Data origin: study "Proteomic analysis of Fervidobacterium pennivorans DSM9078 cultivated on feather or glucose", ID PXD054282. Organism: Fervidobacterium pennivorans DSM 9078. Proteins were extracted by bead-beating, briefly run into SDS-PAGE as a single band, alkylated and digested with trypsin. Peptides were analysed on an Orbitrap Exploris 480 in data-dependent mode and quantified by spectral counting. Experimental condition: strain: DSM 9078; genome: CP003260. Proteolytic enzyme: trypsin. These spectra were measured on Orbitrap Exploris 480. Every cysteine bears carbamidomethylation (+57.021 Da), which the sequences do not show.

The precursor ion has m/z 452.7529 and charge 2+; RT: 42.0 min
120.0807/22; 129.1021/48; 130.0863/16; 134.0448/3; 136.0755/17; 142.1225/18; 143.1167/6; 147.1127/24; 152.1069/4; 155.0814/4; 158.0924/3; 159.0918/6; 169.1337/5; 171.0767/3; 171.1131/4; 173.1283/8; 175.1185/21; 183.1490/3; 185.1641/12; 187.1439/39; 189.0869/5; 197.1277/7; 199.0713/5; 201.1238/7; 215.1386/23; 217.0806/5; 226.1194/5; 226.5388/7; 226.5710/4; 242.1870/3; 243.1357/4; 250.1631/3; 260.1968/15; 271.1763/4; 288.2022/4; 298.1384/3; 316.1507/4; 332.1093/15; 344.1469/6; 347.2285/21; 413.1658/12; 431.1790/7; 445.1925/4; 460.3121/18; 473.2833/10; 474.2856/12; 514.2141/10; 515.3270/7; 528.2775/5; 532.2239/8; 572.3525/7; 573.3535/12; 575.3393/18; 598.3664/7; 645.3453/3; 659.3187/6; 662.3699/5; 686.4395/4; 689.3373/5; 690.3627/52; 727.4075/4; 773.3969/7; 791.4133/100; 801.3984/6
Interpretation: ITDDLSLK
ID confidence: confident, 99%
PTMs: none
Calculated monoisotopic mass: 903.4913 Da
Bonds covered: 7 of 7
Taxon: Fervidobacterium pennivorans
Neutral mass: 903.491 Da
Order taken from the database: none
Labelled peaks: 129.1021 = y(1)-H2O, 130.0863 = y(1)-NH3, 147.1127 = y(1), 173.1283 = int LS-CO, 187.1439 = a(2), 189.0869 = int TD-CO, 197.1277 = b(2)-H2O, 199.0713 = int TD-H2O, 201.1238 = int LS, 215.1386 = b(2), 217.0806 = int TD, 242.1870 = y(2)-H2O, 260.1968 = y(2), 298.1384 = int DLS-H2O, 316.1507 = int DLS, 332.1093 = int TDD, 344.1469 = int DDL, 347.2285 = y(3), 431.1790 = int DDLS, 445.1925 = b(4), 460.3121 = y(4), 575.3393 = y(5), 690.3627 = y(6), 773.3969 = y(7)-H2O, 791.4133 = y(7)